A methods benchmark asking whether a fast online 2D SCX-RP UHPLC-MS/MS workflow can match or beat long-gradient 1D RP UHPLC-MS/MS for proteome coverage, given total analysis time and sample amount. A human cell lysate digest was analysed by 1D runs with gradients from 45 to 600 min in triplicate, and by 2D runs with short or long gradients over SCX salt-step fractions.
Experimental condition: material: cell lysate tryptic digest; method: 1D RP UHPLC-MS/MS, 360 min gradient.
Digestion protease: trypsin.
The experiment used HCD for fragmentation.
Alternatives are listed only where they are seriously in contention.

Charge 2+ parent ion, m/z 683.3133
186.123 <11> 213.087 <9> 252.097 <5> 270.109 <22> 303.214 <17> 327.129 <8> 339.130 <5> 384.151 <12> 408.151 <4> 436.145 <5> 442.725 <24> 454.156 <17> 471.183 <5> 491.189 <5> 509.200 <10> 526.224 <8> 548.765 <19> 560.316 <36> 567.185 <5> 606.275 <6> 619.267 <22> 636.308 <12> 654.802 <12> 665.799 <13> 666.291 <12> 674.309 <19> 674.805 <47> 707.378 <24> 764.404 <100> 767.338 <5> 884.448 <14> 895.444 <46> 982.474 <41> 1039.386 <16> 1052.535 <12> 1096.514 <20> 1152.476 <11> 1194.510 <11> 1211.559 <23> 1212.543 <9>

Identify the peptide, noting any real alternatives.
GPDNSMGFGAERK
P(correct): 0.99
Not ruled out: none close

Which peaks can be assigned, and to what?
y2 = 303.214 | y5 = 560.316 | y6 = 707.378 | y7 = 764.404 | y8 = 895.444 | y9 = 982.474 | y10 = 1096.514 | y10 2+ = 548.765 | y11 = 1211.559 | y11 2+ = 606.275 | y12 2+ = 654.802 | b3 = 270.109 | b4 = 384.151 | b5 = 471.183 | y11-NH3 = 1194.510 | b3-H2O = 252.097 | b5-NH3 = 454.156 | p-H2O 2+ = 674.309 | p-NH3 2+ = 674.805 | int PD = 213.087 | int PDN = 327.129

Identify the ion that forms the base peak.
For m/z 764.404, the assignment is y7: the last 7 residues (GFGAERK), charge 1+.